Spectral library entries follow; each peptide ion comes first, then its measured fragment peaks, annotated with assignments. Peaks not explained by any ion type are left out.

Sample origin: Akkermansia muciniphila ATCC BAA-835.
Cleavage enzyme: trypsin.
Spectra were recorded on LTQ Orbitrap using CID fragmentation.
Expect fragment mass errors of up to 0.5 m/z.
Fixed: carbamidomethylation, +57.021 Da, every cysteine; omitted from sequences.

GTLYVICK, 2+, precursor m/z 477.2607
147.05 25 y1 | 253.98 91 b3-18 | 307.24 90 y2 | 398.22 281 y6^2 | 407.01 55 a4 | 420.16 192 y3 |
434.86 136 b4 | 468.19 999 parent-18^2 | 506.10 21 a5 | 519.28 255 y4 | 534.00 254 b5 | 647.07 134 b6 |
682.10 522 y5 | 789.28 39 b7-18 | 795.25 306 y6 | 807.29 122 b7
Confidence: near certain

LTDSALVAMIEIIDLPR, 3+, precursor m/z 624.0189
215.02 65 b2 | 272.20 848 y2 | 385.32 406 y3 | 451.71 67 b9^2 | 484.87 64 y8^2 | 487.97 94 b5 |
500.28 803 y4 | 501.37 120 y4 13C | 572.58 363 b11^2 | 585.59 353 y10^2 | 601.12 271 b6 | 613.31 649 y5 |
614.44 87 y5 13C | 629.35 223 b12^2 | 726.45 289 y6 | 743.21 428 b14^2 | 771.06 459 y14^2 | 791.18 84 b15-18^2 |
799.60 999 b15^2 | 828.24 133 y15^2 | 855.29 217 y7 | 879.17 63 y16^2 | 884.35 75 b9-18 | 968.47 73 y8 |
1015.43 289 b10 | 1016.25 91 b10 13C
Confidence: near certain

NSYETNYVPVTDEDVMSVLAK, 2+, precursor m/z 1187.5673
854.26 23 b7-18 | 855.12 58 b7-17 | 856.14 20 b7-17 13C | 872.33 48 b7 | 953.37 128 b8-18 | 954.22 193 b8-17 |
955.34 32 b8-17 13C | 971.19 191 b8 | 972.28 27 b8 13C | 1167.33 21 b10 | 1207.58 33 y11 | 1403.50 999 y13 |
1404.47 284 y13 13C | 1502.48 190 y14 | 1503.58 52 y14 13C | 1665.46 42 y15 | 1666.56 13 y15 13C | 1779.55 29 y16 |
1780.62 14 y16 13C
Confidence: near certain